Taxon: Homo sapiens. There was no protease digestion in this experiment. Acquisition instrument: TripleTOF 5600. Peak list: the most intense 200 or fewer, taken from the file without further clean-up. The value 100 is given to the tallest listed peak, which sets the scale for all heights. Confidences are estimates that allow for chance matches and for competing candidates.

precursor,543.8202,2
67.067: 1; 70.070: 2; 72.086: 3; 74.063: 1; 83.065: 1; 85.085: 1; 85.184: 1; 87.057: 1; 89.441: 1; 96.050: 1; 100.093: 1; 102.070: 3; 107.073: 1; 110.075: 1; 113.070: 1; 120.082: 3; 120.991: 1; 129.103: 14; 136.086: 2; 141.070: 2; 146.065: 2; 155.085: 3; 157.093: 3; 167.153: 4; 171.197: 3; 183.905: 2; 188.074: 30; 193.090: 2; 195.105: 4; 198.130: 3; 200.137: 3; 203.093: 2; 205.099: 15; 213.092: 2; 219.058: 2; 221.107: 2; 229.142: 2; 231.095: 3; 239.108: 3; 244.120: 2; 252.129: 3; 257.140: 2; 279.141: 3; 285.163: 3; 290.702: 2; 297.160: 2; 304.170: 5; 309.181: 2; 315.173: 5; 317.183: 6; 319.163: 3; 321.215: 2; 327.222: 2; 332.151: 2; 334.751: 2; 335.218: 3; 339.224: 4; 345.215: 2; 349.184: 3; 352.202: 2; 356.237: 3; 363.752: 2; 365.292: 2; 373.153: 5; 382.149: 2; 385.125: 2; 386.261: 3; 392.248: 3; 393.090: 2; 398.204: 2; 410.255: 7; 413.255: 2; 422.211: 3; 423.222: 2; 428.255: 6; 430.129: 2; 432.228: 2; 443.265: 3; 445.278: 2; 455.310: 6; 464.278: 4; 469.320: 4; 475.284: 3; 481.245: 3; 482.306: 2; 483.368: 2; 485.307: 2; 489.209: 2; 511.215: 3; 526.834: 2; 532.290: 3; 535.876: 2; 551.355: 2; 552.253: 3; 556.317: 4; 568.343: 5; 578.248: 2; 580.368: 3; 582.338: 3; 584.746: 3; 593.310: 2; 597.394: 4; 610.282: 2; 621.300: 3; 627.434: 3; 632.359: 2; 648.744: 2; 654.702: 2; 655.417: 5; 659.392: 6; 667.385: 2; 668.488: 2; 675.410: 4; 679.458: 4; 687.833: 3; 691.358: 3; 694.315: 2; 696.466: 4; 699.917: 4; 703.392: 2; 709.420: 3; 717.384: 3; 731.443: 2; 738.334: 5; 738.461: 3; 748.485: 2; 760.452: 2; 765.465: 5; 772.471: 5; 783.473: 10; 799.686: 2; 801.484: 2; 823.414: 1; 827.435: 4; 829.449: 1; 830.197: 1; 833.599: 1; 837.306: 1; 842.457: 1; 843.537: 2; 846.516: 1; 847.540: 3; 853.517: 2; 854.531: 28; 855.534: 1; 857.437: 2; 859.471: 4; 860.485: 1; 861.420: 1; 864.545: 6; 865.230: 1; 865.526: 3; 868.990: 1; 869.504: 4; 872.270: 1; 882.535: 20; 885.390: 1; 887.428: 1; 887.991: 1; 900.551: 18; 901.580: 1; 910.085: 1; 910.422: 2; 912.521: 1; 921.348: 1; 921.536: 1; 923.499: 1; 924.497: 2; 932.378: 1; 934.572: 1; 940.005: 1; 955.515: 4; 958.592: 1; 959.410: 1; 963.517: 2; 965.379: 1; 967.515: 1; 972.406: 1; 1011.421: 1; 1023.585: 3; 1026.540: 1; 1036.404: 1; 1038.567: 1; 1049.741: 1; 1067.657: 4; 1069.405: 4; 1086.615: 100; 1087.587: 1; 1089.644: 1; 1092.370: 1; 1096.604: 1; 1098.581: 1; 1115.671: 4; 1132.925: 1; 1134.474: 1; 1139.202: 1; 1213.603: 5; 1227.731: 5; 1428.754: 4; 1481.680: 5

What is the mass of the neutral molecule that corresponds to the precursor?
Using (m/z − 1.00728) × 2, the mass is 1085.626 Da.

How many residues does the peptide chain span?
It has 9 residues.

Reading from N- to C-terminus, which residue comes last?
Tryptophan (W)

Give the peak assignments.
mz,ion
205.099,y_1+ +W
304.170,y_2+ +V
432.228,y_3+ +Q
659.392,y_5+ +KV
772.471,y_6+ +I
900.551,y_7+ +K
315.173,b_3+ +GEK
428.255,b_4+ +I
655.417,b_6+ +KV
783.473,b_7+ +Q
392.248,b_7++
882.535,b_8+ +V
297.160,b_3-H2O+
765.465,b_7-H2O+
864.545,b_8-H2O+
865.526,b_8-NH3+

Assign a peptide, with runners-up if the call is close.
GEKIKVQVW, probability 0.99

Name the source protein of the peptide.
Ras-related protein Rab-33A (RAB33A, Q14088), residues 82 to 90.

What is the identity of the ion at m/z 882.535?
Assignment for m/z 882.535: b_8+, i.e. the first 8 residues (GEKIKVQV), charge 1+.

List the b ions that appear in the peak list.
b3, b4, b6, b7 and b8.